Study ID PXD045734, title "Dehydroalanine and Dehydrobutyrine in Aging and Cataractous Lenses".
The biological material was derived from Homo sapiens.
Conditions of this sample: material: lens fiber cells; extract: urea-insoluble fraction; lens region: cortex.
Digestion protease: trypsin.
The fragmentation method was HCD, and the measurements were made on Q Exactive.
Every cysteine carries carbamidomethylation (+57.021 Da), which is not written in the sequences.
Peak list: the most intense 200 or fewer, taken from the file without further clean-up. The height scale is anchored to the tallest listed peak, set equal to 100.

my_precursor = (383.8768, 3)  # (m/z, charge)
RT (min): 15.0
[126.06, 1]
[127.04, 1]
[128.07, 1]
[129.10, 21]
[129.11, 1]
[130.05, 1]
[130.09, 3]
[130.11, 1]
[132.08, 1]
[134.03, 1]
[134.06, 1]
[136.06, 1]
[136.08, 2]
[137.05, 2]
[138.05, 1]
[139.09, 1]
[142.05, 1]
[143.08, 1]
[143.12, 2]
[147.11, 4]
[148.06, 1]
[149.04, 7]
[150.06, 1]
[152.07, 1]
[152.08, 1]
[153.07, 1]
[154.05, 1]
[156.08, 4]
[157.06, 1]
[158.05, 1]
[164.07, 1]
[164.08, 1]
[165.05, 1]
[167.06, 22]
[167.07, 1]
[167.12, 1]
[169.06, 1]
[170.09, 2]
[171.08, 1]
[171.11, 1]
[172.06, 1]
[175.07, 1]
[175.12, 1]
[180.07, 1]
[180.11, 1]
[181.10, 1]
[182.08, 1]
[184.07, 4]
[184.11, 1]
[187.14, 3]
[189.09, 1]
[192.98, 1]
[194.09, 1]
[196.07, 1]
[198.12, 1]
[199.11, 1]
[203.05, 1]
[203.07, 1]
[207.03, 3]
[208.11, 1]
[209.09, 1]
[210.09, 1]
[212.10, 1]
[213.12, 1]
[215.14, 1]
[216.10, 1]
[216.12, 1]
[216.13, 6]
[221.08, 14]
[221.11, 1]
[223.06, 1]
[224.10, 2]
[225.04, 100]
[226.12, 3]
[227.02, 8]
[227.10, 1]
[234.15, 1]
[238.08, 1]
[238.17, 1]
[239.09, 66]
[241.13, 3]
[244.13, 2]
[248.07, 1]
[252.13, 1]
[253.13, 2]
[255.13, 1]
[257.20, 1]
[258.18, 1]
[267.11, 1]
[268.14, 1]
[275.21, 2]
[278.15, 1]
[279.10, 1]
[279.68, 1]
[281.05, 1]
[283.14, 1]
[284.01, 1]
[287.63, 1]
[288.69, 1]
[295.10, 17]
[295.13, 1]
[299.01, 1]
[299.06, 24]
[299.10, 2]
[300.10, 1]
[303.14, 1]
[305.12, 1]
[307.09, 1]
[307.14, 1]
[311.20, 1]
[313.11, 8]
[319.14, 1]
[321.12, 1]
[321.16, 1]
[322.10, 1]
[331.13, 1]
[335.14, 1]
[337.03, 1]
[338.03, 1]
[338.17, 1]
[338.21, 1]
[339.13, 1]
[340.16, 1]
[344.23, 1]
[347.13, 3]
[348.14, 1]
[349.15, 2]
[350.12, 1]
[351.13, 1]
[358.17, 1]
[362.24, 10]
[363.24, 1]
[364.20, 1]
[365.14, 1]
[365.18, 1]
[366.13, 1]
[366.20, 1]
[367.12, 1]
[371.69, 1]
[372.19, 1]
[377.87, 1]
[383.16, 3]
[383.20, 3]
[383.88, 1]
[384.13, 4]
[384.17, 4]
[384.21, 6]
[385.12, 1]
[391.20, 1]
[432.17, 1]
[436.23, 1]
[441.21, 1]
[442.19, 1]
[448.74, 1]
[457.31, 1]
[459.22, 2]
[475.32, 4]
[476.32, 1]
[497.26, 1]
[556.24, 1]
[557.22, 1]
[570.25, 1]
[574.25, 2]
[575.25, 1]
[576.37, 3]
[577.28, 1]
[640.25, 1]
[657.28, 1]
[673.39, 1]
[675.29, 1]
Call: DKNTDTLSKK (probable)
PTMs: none | Formula: C47H84N14O19 | Bonds covered: 8 of 9 | Observed mass: 1148.609 Da | Order not shown by the fragments: D1-K2
Peak annotations:
129.10 → y1-H2O
130.09 → y1-NH3
147.11 → y1
171.08 → b3-NH3²⁺
216.13 → a2
221.11 → b4-H2O²⁺
226.12 → b2-H2O
227.10 → b2-NH3
238.17 → y4²⁺
244.13 → b2
257.20 → y2-H2O
258.18 → y2-NH3
275.21 → y2
279.68 → y5-H2O²⁺
287.63 → b5²⁺
288.69 → y5²⁺
340.16 → b3-H2O
344.23 → y3-H2O
358.17 → b3
362.24 → y3
363.24 → y3 M+1
377.87 → p-H2O³⁺
441.21 → b4-H2O
442.19 → b4-NH3
457.31 → y4-H2O
459.22 → b4
475.32 → y4
476.32 → y4 M+1
556.24 → b5-H2O
557.22 → b5-NH3
574.25 → b5
575.25 → b5 M+1
576.37 → y5